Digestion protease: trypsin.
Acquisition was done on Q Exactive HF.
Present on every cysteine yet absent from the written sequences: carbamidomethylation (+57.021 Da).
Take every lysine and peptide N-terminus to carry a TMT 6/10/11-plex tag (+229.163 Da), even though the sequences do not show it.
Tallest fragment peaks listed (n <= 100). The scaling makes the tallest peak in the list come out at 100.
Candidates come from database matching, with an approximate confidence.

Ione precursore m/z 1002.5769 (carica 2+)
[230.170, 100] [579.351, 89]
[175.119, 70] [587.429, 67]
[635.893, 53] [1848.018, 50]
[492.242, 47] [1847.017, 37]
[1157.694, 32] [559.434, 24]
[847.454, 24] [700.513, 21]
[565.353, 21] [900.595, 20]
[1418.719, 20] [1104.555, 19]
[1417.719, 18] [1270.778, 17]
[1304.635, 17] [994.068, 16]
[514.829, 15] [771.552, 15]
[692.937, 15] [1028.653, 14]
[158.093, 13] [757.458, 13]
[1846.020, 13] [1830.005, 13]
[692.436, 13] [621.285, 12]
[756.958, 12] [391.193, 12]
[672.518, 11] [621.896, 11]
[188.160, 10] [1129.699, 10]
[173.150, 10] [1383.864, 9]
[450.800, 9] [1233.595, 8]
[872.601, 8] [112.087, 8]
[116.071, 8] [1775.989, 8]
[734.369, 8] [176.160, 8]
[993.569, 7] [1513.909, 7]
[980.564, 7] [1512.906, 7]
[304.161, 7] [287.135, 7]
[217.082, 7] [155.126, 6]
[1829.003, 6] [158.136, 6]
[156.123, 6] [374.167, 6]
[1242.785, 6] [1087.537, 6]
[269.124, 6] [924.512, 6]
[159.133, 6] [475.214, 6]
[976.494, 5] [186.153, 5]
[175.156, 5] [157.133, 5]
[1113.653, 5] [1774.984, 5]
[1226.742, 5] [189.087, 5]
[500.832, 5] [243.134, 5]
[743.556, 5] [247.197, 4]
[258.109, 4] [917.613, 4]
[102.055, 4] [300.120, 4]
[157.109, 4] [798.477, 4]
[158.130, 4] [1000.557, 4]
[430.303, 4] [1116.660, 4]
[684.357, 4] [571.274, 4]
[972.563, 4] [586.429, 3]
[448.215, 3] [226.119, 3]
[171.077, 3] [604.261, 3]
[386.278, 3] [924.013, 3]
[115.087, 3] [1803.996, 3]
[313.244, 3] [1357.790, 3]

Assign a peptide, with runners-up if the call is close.
KLAEQELIETSER 99%

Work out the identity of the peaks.
230.170 cleaved tag
579.351 b6++
175.119 y1
587.429 b1
635.893 b7++
492.242 y4
1157.694 b6
559.434 a1
847.454 y7
700.513 b2
900.595 b4
1418.719 y12 iso1
1104.555 y9
1417.719 y12
1270.778 b7
1304.635 y11
994.068 precursor-NH3++
771.552 b3
692.937 b8++ iso1
1028.653 b5
158.093 y1-NH3
757.458 b9++ iso1
692.436 b8++
621.285 y5
756.958 b9++
391.193 y3
672.518 a2
1129.699 a6
1383.864 b8
1233.595 y10
872.601 a4
112.087 R-NH3 immonium
734.369 y6
993.569 precursor-H2O++
1513.909 b9 iso1
1512.906 b9
304.161 y2
287.135 y2-NH3
217.082 SE internal
374.167 y3-NH3
1242.785 a7
1087.537 y9-NH3
475.214 y4-NH3
976.494 y8
189.087 TS internal
243.134 EL internal
743.556 a3
258.109 EQ internal
102.055 E immonium
157.109 y1-H2O
798.477 b10-H2O++
171.077 TS-H2O internal
604.261 y5-NH3